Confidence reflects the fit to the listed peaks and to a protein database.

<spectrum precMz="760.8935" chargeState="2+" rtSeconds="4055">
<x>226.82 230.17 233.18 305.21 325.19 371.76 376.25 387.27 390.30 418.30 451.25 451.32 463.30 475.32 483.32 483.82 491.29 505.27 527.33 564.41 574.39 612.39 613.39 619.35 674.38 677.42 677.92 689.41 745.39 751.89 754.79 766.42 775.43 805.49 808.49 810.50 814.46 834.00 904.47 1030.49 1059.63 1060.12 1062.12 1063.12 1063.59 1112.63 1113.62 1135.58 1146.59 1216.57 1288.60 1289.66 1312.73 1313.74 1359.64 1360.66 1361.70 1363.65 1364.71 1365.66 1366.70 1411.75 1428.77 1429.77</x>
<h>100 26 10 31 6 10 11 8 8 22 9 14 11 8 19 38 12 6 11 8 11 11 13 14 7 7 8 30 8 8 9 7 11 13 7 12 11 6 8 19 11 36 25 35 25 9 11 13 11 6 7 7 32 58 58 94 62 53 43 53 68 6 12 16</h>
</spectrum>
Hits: {"(tmtpro)-WQFYSGVSSR": "90%"}
Mass error: -1.3 ppm
Explained intensity: 8%
Source protein: Putative serine/threonine protein kinase (Bd2869, Q6MJB2)
Position in protein: 130-139
Species: Bdellovibrio bacteriovorus
Peak identities: 305.21: tag ion, 1030.49: y9, 619.35: b2, 491.29: b1, 463.30: a1, 751.89: parent-H2O(2+), 766.42: b3, 505.27: y5
Another precursor seems to contribute: (tmtpro)-ALEETASEIVR [z=2] - 387.27: y3, 674.38: y6, 775.43: y7, 904.47: y8, 1135.58: b8

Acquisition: The sample material stems from Bdellovibrio bacteriovorus HD100. The sample: strain: HD100 and K-12 MG1655; material: cell pellet; genotype: wild type; medium: Ca/HEPES buffer. The sample was digested using trypsin. Run on Orbitrap Fusion Lumos.